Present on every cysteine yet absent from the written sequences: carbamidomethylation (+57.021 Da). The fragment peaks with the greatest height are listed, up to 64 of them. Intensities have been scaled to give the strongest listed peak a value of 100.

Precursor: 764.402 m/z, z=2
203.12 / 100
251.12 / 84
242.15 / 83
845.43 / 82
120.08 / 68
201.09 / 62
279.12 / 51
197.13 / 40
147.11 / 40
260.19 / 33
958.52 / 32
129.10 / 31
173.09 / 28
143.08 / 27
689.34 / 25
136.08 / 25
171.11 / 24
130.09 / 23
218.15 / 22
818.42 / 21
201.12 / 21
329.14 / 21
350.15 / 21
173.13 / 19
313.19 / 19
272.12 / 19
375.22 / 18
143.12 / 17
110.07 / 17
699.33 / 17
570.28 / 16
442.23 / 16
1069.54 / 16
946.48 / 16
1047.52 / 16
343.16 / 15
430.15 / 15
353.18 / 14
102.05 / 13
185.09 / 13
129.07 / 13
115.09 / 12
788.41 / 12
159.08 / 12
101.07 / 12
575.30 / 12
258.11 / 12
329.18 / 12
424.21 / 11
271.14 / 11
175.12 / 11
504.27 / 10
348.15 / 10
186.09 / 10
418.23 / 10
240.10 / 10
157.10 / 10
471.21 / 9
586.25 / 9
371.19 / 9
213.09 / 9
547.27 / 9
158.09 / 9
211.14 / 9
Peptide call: AAVAEQLGVNAEDIK (confident)
Mods: none; Share of listed intensity explained: 41%; Bond coverage: 13 of 14; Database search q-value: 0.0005; Neutral mass: 1526.789 Da; Order not shown by the fragments: none
Fragment ions:
imm Q 101.07
imm E 102.05
a_2 115.09
y_1-H2O 129.10
y_1-NH3 130.09
b_2 143.08
y_1 147.11
b_3 242.15
y_2 260.19
internal-GVN 271.14
b_4 313.19
internal-AEQ 329.14
internal-EQL-H2O 353.18
internal-EQL 371.19
y_3 375.22
b_5-H2O 424.21
internal-NAED 430.15
b_5 442.23
y_4 504.27
b_6 570.28
y_5 575.30
y_6 689.34
y_7 788.41
y_8 845.43
y_9 958.52
y_10-NH3 1069.54

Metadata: Peptides were generated by digestion with trypsin. Mass spectrometer Q Exactive, fragmentation HCD.